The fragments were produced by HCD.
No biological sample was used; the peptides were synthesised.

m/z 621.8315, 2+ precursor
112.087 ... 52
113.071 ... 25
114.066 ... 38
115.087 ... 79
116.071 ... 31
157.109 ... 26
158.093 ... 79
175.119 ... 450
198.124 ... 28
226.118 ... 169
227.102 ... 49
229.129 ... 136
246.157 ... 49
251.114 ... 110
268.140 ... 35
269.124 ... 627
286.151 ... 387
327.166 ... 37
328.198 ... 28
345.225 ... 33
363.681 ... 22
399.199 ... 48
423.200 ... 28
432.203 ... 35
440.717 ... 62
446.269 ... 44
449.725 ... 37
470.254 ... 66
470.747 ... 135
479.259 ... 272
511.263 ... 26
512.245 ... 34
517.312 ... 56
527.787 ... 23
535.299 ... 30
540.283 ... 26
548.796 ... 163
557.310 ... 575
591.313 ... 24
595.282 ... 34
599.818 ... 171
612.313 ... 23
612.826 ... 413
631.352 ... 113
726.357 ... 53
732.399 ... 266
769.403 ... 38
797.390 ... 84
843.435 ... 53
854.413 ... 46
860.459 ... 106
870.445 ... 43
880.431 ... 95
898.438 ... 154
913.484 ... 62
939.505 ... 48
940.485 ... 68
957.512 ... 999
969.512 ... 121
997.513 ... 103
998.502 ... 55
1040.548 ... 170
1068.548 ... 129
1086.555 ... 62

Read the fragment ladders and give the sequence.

The precursor's neutral mass is 1241.648 Da, given m/z 621.8315 and charge 2+.

Reading the y ions from the C-terminus, with water plus a proton (19.018) as the start:
y1 175.119: +156.101 = R
y2 246.157: +71.038 = A
y3 345.225: +99.068 = V
y4 446.269: +101.044 = T
y5 517.312: +71.043 = A
y6 631.352: +114.040 = N
y7 732.399: +101.047 = T
y8 860.459: +128.060 = Q
y9 957.512: +97.053 = P
The last y ion falls 285.14 short of MH+, which corresponds to possibly E + R, or V + W (order not shown)

b ions read from the N-terminal end; the starting point is a proton (1.007):
b2 286.151: +285.144 = possibly E + R, or V + W (order not shown)
b4 511.263: +225.112 = possibly P + Q (order not shown)
b5 612.313: +101.050 = T
b6 726.357: +114.044 = N
b7 797.390: +71.033 = A
b8 898.438: +101.048 = T
b9 997.513: +99.075 = V
b10 1068.548: +71.035 = A
Step from the final b ion to the whole peptide (MH+ - H2O): 156.10 = R

What the steps support is [285.144]PQTNATVAR; they leave the rest open.

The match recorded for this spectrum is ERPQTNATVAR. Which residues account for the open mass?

ER weighs 285.144, for the gap of 285.144.
Its calculated mass is 1241.648 Da, and the precursor gives 1241.648.

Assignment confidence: 0.99
Ion assignments: 957.512 -> y9, 269.124 -> b2-NH3, 557.310 -> y10++, 175.119 -> y1, 612.826 -> p-H2O++, 286.151 -> b2, 479.259 -> y9++, 732.399 -> y7, 1040.548 -> a10, 226.118 -> internal-PQ, 548.796 -> y10-NH3++, 898.438 -> b8, 229.129 -> y2-NH3, 470.747 -> y9-NH3++, 1068.548 -> b10, 969.512 -> a9, 631.352 -> y6, 860.459 -> y8, 997.513 -> b9, 880.431 -> b8-H2O, 797.390 -> b7, 158.093 -> y1-NH3, 940.485 -> y9-NH3, 470.254 -> y9-H2O++, 440.717 -> b8-H2O++, 517.312 -> y5, 843.435 -> y8-NH3, 726.357 -> b6, 112.087 -> imm R-NH3, 246.157 -> y2, 939.505 -> y9-H2O, 399.199 -> b7++, 446.269 -> y4, 870.445 -> a8, 327.166 -> internal-PQT, 449.725 -> b8++, 268.140 -> b2-H2O, 595.282 -> b5-NH3, 512.245 -> internal-PQTNA, 345.225 -> y3, 198.124 -> internal-PQ-CO, 328.198 -> y3-NH3, 157.109 -> y1-H2O, 511.263 -> b4, 612.313 -> b5, 363.681 -> b6++